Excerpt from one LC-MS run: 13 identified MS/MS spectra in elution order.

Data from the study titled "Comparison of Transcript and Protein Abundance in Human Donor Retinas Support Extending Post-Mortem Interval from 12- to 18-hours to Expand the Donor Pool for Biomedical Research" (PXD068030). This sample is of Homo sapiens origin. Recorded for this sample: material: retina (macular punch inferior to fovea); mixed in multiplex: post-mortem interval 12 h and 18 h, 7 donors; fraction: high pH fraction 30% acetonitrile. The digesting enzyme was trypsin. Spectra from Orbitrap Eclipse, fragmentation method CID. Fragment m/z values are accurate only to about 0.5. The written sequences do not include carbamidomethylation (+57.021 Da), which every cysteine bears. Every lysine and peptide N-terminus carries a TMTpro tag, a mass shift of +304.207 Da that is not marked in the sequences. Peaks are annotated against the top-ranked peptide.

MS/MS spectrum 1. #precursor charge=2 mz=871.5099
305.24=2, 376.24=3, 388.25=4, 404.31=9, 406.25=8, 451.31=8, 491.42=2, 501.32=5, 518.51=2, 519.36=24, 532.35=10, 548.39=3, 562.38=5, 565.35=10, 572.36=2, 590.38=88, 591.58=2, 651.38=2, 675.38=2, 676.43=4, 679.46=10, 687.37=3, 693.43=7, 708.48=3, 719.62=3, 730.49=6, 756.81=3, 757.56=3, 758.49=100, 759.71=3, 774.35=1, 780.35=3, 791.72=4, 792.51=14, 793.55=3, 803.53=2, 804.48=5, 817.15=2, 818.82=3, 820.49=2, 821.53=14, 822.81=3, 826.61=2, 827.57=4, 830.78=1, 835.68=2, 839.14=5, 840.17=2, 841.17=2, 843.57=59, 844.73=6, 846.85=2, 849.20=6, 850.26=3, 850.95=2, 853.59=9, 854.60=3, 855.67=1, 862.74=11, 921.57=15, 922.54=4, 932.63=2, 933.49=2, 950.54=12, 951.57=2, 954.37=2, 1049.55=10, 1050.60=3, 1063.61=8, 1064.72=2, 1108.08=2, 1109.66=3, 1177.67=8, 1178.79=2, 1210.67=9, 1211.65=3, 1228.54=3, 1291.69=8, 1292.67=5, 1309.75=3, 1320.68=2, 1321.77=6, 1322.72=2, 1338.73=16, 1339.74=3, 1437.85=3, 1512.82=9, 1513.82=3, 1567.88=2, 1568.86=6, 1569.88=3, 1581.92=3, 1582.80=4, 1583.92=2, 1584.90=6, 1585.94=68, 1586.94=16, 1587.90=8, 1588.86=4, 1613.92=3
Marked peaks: 451.31 (y1), 565.35 (y2), 693.43 (y3), 821.53 (y4), 950.54 (y5), 1063.61 (y6), 1210.67 (y7), 1338.73 (y8), 404.31 (b1), 532.35 (b2), 679.46 (b3), 792.51 (b4), 921.57 (b5), 1049.55 (b6), 1177.67 (b7), 1291.69 (b8), 548.39 (y2-NH3), 675.38 (y3-H2O), 676.43 (y3-NH3), 804.48 (y4-NH3), 1321.77 (y8-NH3), 376.24 (a1), 651.38 (a3), 862.74 (parent-H2O++), 793.55 (b4 iso1), 922.54 (b5 iso1), 951.57 (y5 iso1), 1050.60 (b6 iso1), 1064.72 (y6 iso1), 1178.79 (b7 iso1), 1211.65 (y7 iso1), 1292.67 (b8 iso1), 1322.72 (y8-NH3 iso1), 1339.74 (y8 iso1)
Possible sequences:
1) VQFLEQQNK (confidence 99%)

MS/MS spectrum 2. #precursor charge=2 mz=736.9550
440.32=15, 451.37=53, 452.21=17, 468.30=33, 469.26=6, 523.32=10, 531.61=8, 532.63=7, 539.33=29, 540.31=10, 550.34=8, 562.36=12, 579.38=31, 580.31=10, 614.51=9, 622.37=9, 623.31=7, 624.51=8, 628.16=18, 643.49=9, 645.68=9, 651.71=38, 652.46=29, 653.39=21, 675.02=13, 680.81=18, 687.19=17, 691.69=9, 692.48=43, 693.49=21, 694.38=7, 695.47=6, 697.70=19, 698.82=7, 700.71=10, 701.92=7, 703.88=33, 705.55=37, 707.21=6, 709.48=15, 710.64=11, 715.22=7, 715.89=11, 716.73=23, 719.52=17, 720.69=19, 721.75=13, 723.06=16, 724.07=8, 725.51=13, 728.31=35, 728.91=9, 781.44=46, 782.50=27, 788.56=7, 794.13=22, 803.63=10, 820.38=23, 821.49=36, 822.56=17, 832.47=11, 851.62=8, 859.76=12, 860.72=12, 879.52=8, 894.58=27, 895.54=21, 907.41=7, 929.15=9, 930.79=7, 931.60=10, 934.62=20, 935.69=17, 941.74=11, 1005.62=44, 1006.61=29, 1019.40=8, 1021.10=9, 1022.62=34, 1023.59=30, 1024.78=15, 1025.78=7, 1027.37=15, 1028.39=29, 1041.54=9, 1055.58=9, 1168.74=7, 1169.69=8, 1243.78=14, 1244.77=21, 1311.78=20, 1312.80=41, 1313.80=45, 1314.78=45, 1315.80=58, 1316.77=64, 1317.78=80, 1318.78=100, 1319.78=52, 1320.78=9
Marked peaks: 451.37 (y1), 579.38 (y2), 692.48 (y3), 821.49 (y4), 934.62 (y5), 1005.62 (y6), 468.30 (b1), 539.33 (b2), 781.44 (b4), 894.58 (b5), 1022.62 (b6), 562.36 (y2-NH3), 440.32 (a1), 624.51 (a3), 728.31 (parent-H2O++), 452.21 (y1 iso1), 469.26 (b1 iso1), 540.31 (b2 iso1), 580.31 (y2 iso1), 693.49 (y3 iso1), 782.50 (b4 iso1), 822.56 (y4 iso1), 1006.61 (y6 iso1)
Possible sequences:
1) YALELQK (confidence 99%)

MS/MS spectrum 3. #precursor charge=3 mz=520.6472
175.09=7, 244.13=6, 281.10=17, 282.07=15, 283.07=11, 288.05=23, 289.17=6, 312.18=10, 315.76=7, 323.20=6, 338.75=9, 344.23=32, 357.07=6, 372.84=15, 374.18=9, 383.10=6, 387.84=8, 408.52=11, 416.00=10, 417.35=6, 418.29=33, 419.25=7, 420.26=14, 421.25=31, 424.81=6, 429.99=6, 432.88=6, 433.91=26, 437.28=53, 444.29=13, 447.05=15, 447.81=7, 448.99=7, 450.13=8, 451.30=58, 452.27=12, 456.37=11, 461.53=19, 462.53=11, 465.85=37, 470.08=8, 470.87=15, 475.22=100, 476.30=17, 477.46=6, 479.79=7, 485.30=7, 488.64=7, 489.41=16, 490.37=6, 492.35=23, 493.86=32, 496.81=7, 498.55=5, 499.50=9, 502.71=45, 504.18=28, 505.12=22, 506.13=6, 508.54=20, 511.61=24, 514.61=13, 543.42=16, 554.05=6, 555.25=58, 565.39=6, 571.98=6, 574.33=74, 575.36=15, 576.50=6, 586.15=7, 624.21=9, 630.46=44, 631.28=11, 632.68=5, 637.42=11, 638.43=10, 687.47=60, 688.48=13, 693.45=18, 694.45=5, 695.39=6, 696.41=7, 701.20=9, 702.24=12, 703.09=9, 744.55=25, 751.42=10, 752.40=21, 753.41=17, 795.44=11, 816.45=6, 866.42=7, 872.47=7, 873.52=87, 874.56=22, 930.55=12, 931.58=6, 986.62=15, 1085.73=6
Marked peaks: 175.09 (y1), 312.18 (y2), 475.22 (y3), 574.33 (y4), 344.23 (y5++), 816.45 (y6), 930.55 (y8), 465.85 (y8++), 571.98 (y10++), 418.29 (b1), 630.46 (b3), 744.55 (b5), 372.84 (b5++), 986.62 (b7), 493.86 (b7++), 1085.73 (b8), 543.42 (b8++), 693.45 (b10++), 489.41 (a2), 437.28 (y7++ or b6++), 687.47 (b4 or y5), 873.52 (b6 or y7), 514.61 (parent-H2O+++), 419.25 (b1 iso1), 476.30 (y3 iso1), 575.36 (y4 iso1), 631.28 (b3 iso1), 931.58 (y8 iso1)
Possible sequences:
1) LVLGGELVYHR (confidence 99%)

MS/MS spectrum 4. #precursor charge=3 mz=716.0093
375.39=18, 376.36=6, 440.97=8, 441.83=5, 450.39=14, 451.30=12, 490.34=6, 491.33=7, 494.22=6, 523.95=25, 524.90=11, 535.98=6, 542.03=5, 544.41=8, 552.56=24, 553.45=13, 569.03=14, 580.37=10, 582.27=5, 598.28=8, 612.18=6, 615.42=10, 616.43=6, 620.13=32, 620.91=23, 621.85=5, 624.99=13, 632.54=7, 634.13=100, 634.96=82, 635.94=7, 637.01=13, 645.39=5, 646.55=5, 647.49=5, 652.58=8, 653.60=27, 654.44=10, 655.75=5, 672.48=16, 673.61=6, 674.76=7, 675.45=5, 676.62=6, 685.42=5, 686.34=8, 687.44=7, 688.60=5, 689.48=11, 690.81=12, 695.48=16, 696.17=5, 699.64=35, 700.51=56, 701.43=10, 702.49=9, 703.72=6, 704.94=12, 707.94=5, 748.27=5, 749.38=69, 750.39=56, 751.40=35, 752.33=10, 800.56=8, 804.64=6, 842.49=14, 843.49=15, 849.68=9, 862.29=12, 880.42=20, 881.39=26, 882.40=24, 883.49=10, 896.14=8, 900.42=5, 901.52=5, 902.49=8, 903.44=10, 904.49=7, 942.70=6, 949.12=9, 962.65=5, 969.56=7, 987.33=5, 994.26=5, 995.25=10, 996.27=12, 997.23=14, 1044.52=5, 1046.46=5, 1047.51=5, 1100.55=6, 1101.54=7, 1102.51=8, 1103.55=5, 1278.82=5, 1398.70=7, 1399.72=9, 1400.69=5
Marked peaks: 494.22 (y4), 749.38 (y7), 375.39 (y7++), 880.42 (y8), 1100.55 (y10), 615.42 (b2), 842.49 (b4), 1046.46 (b6), 523.95 (b6++), 634.13 (b8++), 699.64 (b9++), 686.34 (a3)
Possible sequences:
1) YFVQGM[Oxidation]GYMPSASMTR (confidence 99%)

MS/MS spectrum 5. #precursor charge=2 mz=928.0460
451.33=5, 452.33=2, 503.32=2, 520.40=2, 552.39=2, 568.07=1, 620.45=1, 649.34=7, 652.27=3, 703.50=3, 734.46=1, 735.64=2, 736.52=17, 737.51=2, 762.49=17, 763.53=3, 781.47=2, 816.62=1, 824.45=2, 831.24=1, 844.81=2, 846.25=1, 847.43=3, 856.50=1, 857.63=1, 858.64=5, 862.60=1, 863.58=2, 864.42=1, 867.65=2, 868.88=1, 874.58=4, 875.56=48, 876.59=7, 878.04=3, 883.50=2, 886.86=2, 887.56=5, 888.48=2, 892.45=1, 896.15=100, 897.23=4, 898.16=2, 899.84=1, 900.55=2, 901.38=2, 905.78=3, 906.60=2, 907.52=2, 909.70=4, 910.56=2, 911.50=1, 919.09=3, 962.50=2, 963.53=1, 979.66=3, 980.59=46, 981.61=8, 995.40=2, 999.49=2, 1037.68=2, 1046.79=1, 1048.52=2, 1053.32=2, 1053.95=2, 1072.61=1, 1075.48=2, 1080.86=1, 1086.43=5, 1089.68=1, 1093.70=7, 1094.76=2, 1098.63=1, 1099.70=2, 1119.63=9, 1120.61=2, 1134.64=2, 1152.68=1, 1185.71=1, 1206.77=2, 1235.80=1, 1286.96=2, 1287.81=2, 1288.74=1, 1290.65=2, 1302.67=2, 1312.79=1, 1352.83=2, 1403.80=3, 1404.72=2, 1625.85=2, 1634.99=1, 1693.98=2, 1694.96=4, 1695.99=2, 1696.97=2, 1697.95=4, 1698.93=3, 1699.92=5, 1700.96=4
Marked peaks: 451.33 (y1), 736.52 (y4), 883.50 (y5), 980.59 (y6), 1093.70 (y7), 1206.77 (y8), 649.34 (b3), 762.49 (b4), 875.56 (b5), 1119.63 (b7), 858.64 (b5-NH3), 919.09 (parent-H2O++), 452.33 (y1 iso1), 737.51 (y4 iso1), 763.53 (b4 iso1), 876.59 (b5 iso1), 981.61 (y6 iso1), 1094.76 (y7 iso1), 1120.61 (b7 iso1)
Possible sequences:
1) SQEIIPFPSTK (confidence 99%)

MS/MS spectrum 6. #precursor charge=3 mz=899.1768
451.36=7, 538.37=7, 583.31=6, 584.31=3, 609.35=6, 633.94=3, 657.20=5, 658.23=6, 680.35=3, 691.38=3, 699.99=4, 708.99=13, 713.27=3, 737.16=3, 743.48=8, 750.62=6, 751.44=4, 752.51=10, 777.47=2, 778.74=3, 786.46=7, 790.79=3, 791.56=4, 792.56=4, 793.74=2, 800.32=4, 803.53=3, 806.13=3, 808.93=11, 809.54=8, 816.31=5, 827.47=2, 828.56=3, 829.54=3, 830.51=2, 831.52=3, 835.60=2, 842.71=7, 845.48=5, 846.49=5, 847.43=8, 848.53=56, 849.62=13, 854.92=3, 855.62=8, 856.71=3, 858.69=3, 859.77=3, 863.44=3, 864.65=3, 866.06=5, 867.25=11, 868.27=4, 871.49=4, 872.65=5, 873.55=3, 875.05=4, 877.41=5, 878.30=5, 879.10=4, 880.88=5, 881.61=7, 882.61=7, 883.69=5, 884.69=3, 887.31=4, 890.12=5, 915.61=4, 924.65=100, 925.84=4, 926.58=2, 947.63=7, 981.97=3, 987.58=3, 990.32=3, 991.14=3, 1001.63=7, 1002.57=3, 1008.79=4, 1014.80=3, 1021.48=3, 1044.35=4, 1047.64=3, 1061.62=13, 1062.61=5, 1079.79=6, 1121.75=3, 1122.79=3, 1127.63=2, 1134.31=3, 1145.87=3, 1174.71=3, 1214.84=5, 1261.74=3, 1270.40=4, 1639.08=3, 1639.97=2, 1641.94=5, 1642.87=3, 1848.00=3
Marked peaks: 451.36 (y1), 538.37 (y2), 609.35 (y3), 680.35 (y4), 848.53 (y6), 947.63 (y7), 1061.62 (y8), 1174.71 (y9), 1261.74 (y10), 1001.63 (b8), 1848.00 (b17), 924.65 (b17++), 743.48 (b5-NH3), 1127.63 (b10-H2O), 708.99 (b13-H2O++), 752.51 (b14-H2O++), 808.93 (b15-H2O++), 849.62 (y6 iso1), 1002.57 (b8 iso1), 1062.61 (y8 iso1)
Possible sequences:
1) AELAAAAVGSSTTSINVPAAASK (confidence 99%)

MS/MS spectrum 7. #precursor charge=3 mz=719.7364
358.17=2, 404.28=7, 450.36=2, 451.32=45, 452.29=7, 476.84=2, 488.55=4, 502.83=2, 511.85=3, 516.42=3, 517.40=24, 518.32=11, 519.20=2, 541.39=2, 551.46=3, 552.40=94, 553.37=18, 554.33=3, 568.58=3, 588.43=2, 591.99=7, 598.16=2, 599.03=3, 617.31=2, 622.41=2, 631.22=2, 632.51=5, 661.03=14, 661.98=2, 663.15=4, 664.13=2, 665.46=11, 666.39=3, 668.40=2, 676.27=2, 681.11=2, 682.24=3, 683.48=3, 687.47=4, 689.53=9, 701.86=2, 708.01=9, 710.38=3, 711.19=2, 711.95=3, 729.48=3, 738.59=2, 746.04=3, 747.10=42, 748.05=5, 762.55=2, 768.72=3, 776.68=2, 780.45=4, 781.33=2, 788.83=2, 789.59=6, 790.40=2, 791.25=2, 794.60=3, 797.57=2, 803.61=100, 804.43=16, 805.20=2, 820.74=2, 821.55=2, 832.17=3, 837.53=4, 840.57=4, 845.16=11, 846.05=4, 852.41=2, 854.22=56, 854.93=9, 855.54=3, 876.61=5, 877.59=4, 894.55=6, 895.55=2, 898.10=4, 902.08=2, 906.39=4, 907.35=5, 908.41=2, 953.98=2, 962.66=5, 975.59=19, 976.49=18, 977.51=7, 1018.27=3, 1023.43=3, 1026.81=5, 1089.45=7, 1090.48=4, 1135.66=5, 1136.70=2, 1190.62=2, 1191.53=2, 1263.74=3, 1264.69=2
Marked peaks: 451.32 (y1), 552.40 (y2), 665.46 (y3), 780.45 (y4), 837.53 (y5), 894.55 (y6), 511.85 (y7++), 404.28 (b1), 517.40 (b2), 729.48 (b4), 975.59 (b6), 1135.66 (b7), 661.03 (b9++), 689.53 (b10++), 747.10 (b11++), 803.61 (b12++), 854.22 (b13++), 845.16 (b13-H2O++), 452.29 (y1 iso1), 518.32 (b2 iso1), 553.37 (y2 iso1), 666.39 (y3 iso1), 781.33 (y4 iso1), 895.55 (y6 iso1), 1136.70 (b7 iso1)
Possible sequences:
1) VIPDFVCQGGDITK (confidence 99%)

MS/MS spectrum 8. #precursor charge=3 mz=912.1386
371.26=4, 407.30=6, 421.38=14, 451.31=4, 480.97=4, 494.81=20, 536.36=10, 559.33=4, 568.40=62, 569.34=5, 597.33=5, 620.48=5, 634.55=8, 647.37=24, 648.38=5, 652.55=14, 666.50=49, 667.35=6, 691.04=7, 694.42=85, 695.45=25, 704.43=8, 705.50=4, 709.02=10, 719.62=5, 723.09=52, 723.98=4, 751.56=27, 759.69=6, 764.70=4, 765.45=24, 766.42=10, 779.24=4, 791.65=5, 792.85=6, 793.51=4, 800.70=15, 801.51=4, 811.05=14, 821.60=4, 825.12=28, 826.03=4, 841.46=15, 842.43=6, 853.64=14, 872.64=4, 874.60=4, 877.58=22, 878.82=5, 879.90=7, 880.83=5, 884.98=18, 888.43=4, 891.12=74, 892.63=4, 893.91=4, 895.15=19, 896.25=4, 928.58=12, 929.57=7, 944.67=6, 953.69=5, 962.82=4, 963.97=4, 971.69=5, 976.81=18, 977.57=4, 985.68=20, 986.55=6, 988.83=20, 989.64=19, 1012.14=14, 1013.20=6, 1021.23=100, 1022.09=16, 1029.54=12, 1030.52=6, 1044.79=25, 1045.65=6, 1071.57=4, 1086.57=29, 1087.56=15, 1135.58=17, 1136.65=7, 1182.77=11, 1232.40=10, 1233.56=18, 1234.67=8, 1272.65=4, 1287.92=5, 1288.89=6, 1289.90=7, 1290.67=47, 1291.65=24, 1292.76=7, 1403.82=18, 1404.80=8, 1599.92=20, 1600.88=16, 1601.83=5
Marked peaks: 371.26 (y3), 597.33 (y5), 694.42 (y6), 765.45 (y7), 928.58 (y8), 1029.54 (y9), 1086.57 (y10), 1233.56 (y11), 1290.67 (y12), 1403.82 (y13), 1599.92 (y15), 800.70 (y15++), 1044.79 (y19++), 647.37 (b3), 704.43 (b4), 841.46 (b5), 421.38 (b5++), 494.81 (b6++), 1135.58 (b7), 568.40 (b7++), 666.50 (b9++), 723.09 (b10++), 751.56 (b11++), 825.12 (b12++), 853.64 (b13++), 985.68 (b15++), 1021.23 (b16++), 1182.77 (b19++), 1232.40 (b20++), 895.15 (b14-H2O++), 1012.14 (b16-H2O++), 648.38 (b3 iso1), 695.45 (y6 iso1), 705.50 (b4 iso1), 766.42 (y7 iso1), 842.43 (b5 iso1), 929.57 (y8 iso1), 1030.52 (y9 iso1), 1087.56 (y10 iso1), 1136.65 (b7 iso1), 1234.67 (y11 iso1), 1291.65 (y12 iso1), 1404.80 (y13 iso1), 1600.88 (y15 iso1)
Possible sequences:
1) LNDGHFM[Oxidation]PVLGFGTYAPPEVPR (confidence 99%)

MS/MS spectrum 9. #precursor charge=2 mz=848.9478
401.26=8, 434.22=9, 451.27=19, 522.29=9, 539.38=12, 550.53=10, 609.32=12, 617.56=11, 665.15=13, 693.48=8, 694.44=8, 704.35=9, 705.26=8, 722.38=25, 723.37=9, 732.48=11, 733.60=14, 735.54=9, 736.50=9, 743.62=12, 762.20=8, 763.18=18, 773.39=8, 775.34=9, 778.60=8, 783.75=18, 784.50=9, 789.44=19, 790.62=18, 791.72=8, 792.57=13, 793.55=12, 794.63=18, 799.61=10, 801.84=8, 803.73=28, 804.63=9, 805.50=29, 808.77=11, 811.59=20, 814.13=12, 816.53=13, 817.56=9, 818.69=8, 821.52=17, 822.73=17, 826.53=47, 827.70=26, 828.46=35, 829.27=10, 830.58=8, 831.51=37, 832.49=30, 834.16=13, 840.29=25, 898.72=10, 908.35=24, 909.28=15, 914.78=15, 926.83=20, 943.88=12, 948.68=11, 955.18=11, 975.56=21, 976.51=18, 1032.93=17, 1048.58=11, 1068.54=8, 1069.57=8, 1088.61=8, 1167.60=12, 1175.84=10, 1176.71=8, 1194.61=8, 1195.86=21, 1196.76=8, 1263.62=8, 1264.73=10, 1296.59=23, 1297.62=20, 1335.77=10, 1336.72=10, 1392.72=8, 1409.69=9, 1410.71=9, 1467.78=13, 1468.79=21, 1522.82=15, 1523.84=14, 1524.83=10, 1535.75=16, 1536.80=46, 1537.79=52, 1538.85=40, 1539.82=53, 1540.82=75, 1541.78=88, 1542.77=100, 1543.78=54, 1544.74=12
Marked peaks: 401.26 (y3), 789.44 (y6), 975.56 (y7), 1088.61 (y8), 1335.77 (y10), 522.29 (b2), 609.32 (b3), 722.38 (b4), 908.35 (b5), 1068.54 (b6), 1167.60 (b7), 1296.59 (b8), 1409.69 (b9), 1522.82 (b10), 704.35 (b4-H2O), 1392.72 (b9-NH3), 694.44 (a4), 723.37 (b4 iso1), 909.28 (b5 iso1), 1297.62 (b8 iso1), 1336.72 (y10 iso1), 1410.71 (b9 iso1), 1523.84 (b10 iso1)
Possible sequences:
1) GCSLWCVELIR (confidence 90%)

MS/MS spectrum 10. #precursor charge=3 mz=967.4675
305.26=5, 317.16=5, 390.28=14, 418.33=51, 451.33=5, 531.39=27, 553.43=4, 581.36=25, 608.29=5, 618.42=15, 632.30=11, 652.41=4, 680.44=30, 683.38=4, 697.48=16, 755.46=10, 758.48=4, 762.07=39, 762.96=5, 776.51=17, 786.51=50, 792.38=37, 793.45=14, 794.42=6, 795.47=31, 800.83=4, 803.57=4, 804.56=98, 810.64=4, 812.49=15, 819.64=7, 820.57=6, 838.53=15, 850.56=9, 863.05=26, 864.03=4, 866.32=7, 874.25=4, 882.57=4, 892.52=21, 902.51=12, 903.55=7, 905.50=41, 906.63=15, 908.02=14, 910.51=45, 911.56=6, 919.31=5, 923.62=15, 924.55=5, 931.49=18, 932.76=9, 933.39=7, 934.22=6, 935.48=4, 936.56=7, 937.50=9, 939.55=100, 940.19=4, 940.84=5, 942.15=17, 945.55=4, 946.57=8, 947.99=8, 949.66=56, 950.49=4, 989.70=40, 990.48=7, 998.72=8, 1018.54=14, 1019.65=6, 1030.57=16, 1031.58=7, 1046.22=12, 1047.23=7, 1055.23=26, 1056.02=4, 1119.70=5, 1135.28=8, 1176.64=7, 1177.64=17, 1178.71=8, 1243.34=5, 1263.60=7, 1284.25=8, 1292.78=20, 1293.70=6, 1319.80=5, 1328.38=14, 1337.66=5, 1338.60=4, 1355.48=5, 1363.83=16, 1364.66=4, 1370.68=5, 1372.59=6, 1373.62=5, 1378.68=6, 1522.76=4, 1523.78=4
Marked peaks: 317.16 (y3), 531.39 (y5), 792.38 (y7), 905.50 (y8), 1018.54 (y9), 1119.70 (y10), 1176.64 (y11), 1263.60 (y12), 1378.68 (y13), 608.29 (b3), 755.46 (b4), 902.51 (b5), 1030.57 (b6), 1177.64 (b7), 1337.66 (b8), 1522.76 (b10), 762.07 (b10++), 863.05 (b12++), 942.15 (b14++), 1055.23 (b16++), 1135.28 (b17++), 1292.78 (b20++), 1328.38 (b21++), 1363.83 (b22++), 989.70 (b15-H2O++), 1046.22 (b16-H2O++), 632.30 (y6 or y12++), 793.45 (y7 iso1), 903.55 (b5 iso1), 906.63 (y8 iso1), 1019.65 (y9 iso1), 1031.58 (b6 iso1), 1178.71 (b7 iso1), 1338.60 (b8 iso1), 1523.78 (b10 iso1)
Possible sequences:
1) TTTFFQFCNADSGTLLCTDVAAR (confidence 90%)

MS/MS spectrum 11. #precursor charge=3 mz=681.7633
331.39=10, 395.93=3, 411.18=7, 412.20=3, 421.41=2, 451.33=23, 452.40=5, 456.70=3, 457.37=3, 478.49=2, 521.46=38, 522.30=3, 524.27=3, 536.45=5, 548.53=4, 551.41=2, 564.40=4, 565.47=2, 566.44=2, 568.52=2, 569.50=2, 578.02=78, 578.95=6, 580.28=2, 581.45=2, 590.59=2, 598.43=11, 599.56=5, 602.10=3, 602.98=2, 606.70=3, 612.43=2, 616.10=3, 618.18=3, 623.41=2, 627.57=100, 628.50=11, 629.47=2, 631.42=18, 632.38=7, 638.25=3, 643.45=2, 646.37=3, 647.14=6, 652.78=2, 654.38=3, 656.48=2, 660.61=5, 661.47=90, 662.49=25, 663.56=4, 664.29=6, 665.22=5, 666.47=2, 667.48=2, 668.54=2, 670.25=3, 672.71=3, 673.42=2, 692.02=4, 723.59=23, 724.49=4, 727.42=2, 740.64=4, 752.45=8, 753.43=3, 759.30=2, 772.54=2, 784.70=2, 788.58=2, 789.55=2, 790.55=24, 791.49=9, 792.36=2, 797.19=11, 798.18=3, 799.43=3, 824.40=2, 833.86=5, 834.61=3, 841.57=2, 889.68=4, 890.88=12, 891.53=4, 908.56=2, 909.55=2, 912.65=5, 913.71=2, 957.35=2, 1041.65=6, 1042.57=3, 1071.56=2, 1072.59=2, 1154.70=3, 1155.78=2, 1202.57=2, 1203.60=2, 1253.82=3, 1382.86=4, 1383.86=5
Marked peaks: 451.33 (y1), 564.40 (y2), 661.47 (y3), 331.39 (y3++), 790.55 (y4), 889.68 (y5), 566.44 (y7++), 631.42 (b3), 912.65 (b6), 1041.65 (b7), 521.46 (b7++), 1154.70 (b8), 578.02 (b8++), 1253.82 (b9), 627.57 (b9++), 1382.86 (b10), 692.02 (b10++), 797.19 (b12++), 452.40 (y1 iso1), 565.47 (y2 iso1), 632.38 (b3 iso1), 662.49 (y3 iso1), 791.49 (y4 iso1), 913.71 (b6 iso1), 1042.57 (b7 iso1), 1155.78 (b8 iso1)
Possible sequences:
1) NVIPALELVEPIK (confidence 99%)

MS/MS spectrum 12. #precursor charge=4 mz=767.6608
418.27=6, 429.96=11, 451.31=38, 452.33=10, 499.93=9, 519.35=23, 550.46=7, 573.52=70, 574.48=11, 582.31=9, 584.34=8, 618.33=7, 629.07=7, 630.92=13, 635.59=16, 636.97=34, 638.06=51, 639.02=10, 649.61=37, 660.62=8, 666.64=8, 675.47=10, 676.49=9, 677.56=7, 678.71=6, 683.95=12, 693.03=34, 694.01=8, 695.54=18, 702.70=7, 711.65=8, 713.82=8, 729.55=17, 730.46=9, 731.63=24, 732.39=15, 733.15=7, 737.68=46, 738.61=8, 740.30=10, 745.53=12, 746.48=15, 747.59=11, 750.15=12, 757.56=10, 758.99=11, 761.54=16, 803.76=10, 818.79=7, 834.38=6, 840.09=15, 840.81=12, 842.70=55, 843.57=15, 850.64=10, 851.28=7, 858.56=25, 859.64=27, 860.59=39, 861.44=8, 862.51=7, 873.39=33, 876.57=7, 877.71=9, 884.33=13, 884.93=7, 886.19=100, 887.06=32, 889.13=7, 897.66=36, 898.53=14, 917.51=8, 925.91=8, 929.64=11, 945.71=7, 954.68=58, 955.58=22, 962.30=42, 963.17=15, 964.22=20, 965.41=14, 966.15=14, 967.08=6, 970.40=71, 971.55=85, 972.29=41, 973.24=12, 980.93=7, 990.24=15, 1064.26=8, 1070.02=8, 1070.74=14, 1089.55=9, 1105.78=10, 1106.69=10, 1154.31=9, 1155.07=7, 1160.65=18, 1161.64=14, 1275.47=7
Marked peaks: 451.31 (y1), 550.46 (y2), 761.54 (y4), 876.57 (y5), 573.52 (y7++), 638.06 (y8++), 695.54 (y9++), 842.70 (y11++), 886.19 (y12++), 954.68 (y13++), 636.97 (y13+++), 990.24 (y14++), 1070.02 (y15++), 1105.78 (y16++), 737.68 (y16+++), 1275.47 (y19++), 418.27 (b1), 519.35 (b2), 729.55 (b4), 858.56 (b5), 929.64 (b6), 1089.55 (b7), 1160.65 (b8), 649.61 (b9++), 693.03 (b10++), 840.09 (b12++), 897.66 (b13++), 962.30 (b14++), 1154.31 (b17++), 873.39 (b20+++), 757.56 (b11-H2O++), 452.33 (y1 iso1), 730.46 (b4 iso1), 1161.64 (b8 iso1)
Possible sequences:
1) LTPLEACAHSFFDELRDPNVK (confidence 99%)

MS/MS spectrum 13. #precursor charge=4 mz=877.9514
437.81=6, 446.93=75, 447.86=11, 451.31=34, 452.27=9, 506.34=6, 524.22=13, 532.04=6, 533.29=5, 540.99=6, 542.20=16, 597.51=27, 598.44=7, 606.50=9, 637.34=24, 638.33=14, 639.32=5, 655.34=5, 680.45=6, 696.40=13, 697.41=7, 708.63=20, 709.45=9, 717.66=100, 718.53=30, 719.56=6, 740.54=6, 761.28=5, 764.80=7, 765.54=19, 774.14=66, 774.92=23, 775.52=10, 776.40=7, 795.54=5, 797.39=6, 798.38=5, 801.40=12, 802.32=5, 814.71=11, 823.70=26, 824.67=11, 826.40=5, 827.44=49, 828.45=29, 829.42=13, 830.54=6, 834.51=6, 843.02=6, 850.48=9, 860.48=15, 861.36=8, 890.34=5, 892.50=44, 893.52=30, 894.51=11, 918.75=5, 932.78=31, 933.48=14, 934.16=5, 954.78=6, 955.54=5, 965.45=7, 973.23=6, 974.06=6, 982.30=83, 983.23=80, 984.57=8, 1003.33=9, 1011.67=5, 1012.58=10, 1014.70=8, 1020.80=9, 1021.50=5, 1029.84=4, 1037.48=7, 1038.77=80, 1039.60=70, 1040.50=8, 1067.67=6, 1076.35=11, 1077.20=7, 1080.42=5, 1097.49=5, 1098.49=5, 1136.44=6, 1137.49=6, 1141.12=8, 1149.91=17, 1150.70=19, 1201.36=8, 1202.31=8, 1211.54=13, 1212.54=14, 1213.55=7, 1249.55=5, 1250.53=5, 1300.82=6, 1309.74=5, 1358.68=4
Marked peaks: 451.31 (y1), 637.34 (y2), 795.54 (y4), 892.50 (y5), 446.93 (y5++), 1021.50 (y6), 717.66 (y10++), 774.14 (y11++), 823.70 (y12++), 1076.35 (y16++), 1149.91 (y17++), 533.29 (b2), 696.40 (b3), 827.44 (b4), 1211.54 (b8), 606.50 (b8++), 1358.68 (b9), 932.78 (b13++), 982.30 (b14++), 1038.77 (b15++), 1201.36 (b18++), 452.27 (y1 iso1), 697.41 (b3 iso1), 828.45 (b4 iso1), 893.52 (y5 iso1)
Possible sequences:
1) EVYMPSSIFQDDFVIPDISEPGTWK (confidence 99%)